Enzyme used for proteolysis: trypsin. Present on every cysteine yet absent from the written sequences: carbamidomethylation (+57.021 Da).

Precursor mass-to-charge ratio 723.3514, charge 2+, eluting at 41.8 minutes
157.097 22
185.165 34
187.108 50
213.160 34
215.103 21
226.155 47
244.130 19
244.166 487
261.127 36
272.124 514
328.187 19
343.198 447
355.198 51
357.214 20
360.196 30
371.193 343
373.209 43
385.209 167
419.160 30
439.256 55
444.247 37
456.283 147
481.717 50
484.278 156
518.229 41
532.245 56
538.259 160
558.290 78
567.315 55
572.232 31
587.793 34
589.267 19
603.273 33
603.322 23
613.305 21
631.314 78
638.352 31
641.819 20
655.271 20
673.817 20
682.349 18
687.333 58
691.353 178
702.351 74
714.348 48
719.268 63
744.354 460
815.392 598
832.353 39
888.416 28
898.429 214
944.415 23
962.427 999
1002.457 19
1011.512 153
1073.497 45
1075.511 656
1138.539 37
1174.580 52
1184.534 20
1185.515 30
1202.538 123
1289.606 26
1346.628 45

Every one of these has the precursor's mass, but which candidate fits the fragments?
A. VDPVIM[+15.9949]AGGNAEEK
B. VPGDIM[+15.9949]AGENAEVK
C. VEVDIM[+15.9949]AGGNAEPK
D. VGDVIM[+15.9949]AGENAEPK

It is D, VGDVIM[+15.9949]AGENAEPK. A count of matched b and y ions gives 3 for A, 2 for B, 11 for C and 26 for D.

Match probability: 99%
Peak assignments: b2 (157.097); internal VI-CO (185.165); internal DV-CO (187.108); internal VI (213.160); internal DV (215.103); y2-H2O (226.155); a3 (244.130); y2 (244.166); internal IM[+15.9949] (261.127); b3 (272.124); internal DVI (328.187); a4 (343.198); y3-H2O (355.198); internal VIM[+15.9949] (360.196); b4 (371.193); y3 (373.209); internal GDVI (385.209); y4 (444.247); a5 (456.283); y9^2 (481.717); b5 (484.278); y10^2 (538.259); y5 (558.290); b6-CH4SO (567.315); y11^2 (587.793); a6 (603.322); b6-H2O (613.305); b6 (631.314); b7-CH4SO (638.352); y13-CH4SO^2 (641.819); y13^2 (673.817); y6 (687.333); p-CH4SO^2 (691.353); b7 (702.351); p-H2O^2 (714.348); y7 (744.354); y8 (815.392); b9 (888.416); y9-CH4SO (898.429); y9-H2O (944.415); y9 (962.427); b10 (1002.457); y10-CH4SO (1011.512); b11 (1073.497); y10 (1075.511); b12-CH4SO (1138.539); y11 (1174.580); b12-H2O (1184.534); b12-NH3 (1185.515); b12 (1202.538); y12 (1289.606); y13 (1346.628)